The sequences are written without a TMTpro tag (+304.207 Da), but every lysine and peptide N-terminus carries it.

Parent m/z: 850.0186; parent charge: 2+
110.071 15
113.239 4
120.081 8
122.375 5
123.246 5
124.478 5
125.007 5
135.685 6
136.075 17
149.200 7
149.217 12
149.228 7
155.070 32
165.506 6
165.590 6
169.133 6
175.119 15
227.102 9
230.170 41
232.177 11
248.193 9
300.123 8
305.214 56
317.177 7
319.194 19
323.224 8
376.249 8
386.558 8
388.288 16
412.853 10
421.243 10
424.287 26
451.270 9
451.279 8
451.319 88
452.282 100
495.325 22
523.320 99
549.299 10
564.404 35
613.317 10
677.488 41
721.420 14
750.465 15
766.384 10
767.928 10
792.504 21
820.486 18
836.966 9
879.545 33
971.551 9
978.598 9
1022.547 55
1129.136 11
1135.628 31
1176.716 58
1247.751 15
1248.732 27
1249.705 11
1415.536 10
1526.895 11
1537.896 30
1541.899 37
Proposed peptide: FAPTVSDLLK, 99%
Chemical formula: C67[13C]14H133N13[15N]4O21 | Theoretical neutral mass: 1698.0213 Da | Error: +0.8 ppm | Explained intensity: 56% | Backbone bonds with an ion: 7 of 9 | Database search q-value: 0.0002 | Species: Mus musculus | Neutral mass: 1698.023 Da | Stretches of unproven order: P3-T4, S6-D7
Fragment annotation:
120.081: imm. F
305.214: cleaved tag
424.287: a1
451.319: y1
452.282: b1
495.325: a2
523.320: b2
564.404: y2
613.317: int PTVSDL
677.488: y3
721.420: b4
820.486: b5
879.545: y5
1022.547: b7
1135.628: b8
1176.716: y8
1247.751: y9

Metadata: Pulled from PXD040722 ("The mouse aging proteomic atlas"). Taxon: Mus musculus. Recorded for this sample: strain: C57BL/6J; genotype: wild type; mixed in run: ages 6, 15, 24 and 30 months. The protease here was trypsin. Instrument for these spectra: Orbitrap Fusion Lumos.